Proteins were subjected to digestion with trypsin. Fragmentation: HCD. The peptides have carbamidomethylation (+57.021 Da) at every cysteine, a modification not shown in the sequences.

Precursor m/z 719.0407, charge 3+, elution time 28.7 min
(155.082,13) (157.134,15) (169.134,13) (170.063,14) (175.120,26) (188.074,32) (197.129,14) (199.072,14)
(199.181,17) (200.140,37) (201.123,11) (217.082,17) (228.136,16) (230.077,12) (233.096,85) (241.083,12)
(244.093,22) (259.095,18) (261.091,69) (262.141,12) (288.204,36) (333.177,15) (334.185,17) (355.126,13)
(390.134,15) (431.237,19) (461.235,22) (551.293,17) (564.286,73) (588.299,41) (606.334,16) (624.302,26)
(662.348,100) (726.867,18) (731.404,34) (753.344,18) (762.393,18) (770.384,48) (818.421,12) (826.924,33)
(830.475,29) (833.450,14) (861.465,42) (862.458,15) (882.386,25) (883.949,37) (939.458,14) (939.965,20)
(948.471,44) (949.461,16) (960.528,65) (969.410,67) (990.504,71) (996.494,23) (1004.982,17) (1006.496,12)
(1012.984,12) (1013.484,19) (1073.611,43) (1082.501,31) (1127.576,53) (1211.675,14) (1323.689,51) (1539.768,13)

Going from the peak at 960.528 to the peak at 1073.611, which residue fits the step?
The gap comes to 113.083. The residue that fits is leucine or isoleucine (L/I), residue mass 113.084.

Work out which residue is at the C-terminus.
It is lysine (K).

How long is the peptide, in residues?
Number of residues: 20.

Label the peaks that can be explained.
- 157.134: a2
- 262.141: y2
- 333.177: y3
- 431.237: b8++
- 461.235: y5
- 551.293: b5
- 624.302: y6
- 753.344: y7
- 762.393: b7
- 861.465: b8
- 882.386: y8
- 960.528: b9
- 969.410: y9
- 996.494: b19-NH3++
- 1073.611: b10
- 1082.501: y10

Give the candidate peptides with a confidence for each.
{"ALQTHPNVVIISEEYGAADK": "secure, 99%"}